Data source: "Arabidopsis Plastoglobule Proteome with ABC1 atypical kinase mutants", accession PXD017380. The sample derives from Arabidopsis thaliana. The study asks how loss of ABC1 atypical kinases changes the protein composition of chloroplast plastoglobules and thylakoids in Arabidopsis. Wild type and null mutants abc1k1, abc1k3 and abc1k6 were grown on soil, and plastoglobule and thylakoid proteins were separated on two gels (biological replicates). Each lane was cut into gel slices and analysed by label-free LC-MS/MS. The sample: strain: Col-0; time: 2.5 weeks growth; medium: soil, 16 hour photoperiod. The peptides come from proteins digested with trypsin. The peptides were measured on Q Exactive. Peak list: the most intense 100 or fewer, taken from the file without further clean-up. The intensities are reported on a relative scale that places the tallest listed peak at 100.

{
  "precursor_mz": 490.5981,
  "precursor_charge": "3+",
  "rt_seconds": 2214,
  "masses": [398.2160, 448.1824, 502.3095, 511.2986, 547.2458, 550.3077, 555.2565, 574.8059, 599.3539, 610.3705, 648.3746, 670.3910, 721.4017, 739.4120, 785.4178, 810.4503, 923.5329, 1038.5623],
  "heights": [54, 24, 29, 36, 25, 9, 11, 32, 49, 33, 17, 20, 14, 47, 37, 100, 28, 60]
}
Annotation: [(810.4503, "y7+"), (1038.5623, "y9+"), (398.2160, "y3+"), (739.4120, "y6+"), (511.2986, "y4+"), (610.3705, "y5+"), (574.8059, "y10-H2O++"), (923.5329, "y8+"), (448.1824, "GFQD internal"), (721.4017, "y6-H2O+")]
Proposed peptide: VGFQDIAEVIHNK
Probability: 0.99
Elemental formula: C66H104N18O20
Precursor mass error: +3.4 ppm
Matched intensity: 68%
Backbone bonds with an ion: 7 of 12
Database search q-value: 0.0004
Neutral mass: 1468.772 Da
Termini: one end was not made by the enzyme
Stretches of unproven order: V1-Q4, H11-K13